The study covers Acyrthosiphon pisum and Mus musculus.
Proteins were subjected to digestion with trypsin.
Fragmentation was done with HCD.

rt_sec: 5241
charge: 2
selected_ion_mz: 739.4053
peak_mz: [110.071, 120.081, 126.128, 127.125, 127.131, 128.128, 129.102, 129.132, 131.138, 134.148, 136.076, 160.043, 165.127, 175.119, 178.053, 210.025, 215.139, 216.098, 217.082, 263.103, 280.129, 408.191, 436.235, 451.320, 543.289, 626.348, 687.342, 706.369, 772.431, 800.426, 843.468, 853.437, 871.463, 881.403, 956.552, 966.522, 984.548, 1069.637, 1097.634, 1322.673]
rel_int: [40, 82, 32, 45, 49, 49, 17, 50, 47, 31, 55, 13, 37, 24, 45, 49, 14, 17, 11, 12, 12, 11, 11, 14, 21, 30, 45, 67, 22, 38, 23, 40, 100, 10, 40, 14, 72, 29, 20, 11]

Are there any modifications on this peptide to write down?
No.

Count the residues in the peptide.
A total of 14 residues.

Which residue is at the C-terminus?
Phenylalanine, symbol F.

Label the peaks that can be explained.
280.129	y2 +NF
543.289	b5
687.342	b7 +SG
800.426	b8 +I
871.463	b9 +A
436.235	b9++
984.548	b10 +L
1097.634	b11 +L
263.103	y2-NH3
772.431	a8
843.468	a9
956.552	a10
1069.637	a11
120.081	Imm-F

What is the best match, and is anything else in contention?
RTAVDSGIALLTNF, 0.99

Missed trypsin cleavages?
1, on the C-terminal side of R1.

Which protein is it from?
Carbamoyl-phosphate synthase [ammonia], mitochondrial (Cps1, Q8C196, Mus musculus), residues 1454 to 1467.

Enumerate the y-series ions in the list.
y2.

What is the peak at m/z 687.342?
The peak at m/z 687.342 is b7: the first 7 residues (RTAVDSG), charge 1+.